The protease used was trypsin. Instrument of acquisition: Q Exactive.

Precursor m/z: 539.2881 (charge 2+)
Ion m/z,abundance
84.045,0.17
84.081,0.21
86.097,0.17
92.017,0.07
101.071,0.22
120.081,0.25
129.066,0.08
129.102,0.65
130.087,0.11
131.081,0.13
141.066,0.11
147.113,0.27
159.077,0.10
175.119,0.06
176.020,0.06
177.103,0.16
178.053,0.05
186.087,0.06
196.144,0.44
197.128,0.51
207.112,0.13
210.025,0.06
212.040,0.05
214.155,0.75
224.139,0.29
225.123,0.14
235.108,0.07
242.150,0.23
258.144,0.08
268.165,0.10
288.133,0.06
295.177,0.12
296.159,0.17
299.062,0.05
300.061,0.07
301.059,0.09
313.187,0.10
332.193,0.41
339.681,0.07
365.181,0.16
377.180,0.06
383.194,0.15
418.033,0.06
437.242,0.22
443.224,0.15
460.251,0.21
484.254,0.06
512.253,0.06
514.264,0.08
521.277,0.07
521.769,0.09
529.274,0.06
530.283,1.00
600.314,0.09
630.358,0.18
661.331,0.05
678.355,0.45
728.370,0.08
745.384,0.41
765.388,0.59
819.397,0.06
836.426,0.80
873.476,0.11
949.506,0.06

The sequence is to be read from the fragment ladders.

With m/z 539.2881 and charge 2+, the precursor has a neutral mass of 1076.562 Da.

Start at 19.018 (water plus a proton) and follow the y series from the C-terminus:
y1 147.113: +128.095 = K
y3 332.193: +185.080 = a gap, perhaps A + N, or G + Q
y4 460.251: +128.058 = Q
y6 678.355: +218.104 = a gap, perhaps A + F
y7 765.388: +87.033 = S
y8 836.426: +71.038 = A
y9 949.506: +113.080 = L/I
From the end of the y ladder to the whole peptide (MH+): 128.06 = Q

The b-ion series, read from the N-terminus, with a start of 1.007 (one proton):
b2 242.150: +241.143 = a gap, perhaps L/I + Q
b3 313.187: +71.037 = A

Sequence with mass gaps: QLAS[218.104 Da]Q[185.080 Da]K. Leu and Ile weigh the same, so both are written L.

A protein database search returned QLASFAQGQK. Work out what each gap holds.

FA weighs 218.106, for the gap of 218.104.
GQ weighs 185.080, for the gap of 185.080.
The whole peptide comes to 1076.561 Da, against 1076.562 measured.

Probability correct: 0.99
Ions assigned: y1 = 147.11; y3 = 332.19; y4 = 460.25; y6 = 678.36; y6++ = 339.68; y7 = 765.39; y7++ = 383.19; y8 = 836.43; y9 = 949.51; b2 = 242.15; b3 = 313.19; y1-H2O = 129.10; y1-NH3 = 130.09; y2-NH3 = 258.14; y4-NH3 = 443.22; y5-NH3 = 514.26; y6-NH3 = 661.33; y8-NH3 = 819.40; b2-H2O = 224.14; b2-NH3 = 225.12; b3-H2O = 295.18; b3-NH3 = 296.16; b5-H2O = 529.27; b6-H2O = 600.31; b7-H2O = 728.37; a1 = 101.07; a2 = 214.16; precursor-H2O++ = 530.28; int. AS-CO = 131.08; int. AS-H2O = 141.07; int. AS = 159.08; int. QG = 186.09; int. SF-CO = 207.11; int. SF = 235.11; int. ASFA = 377.18; Q-NH3 immonium = 84.05; K-NH3 immonium = 84.08; L/I immonium = 86.10; F immonium = 120.08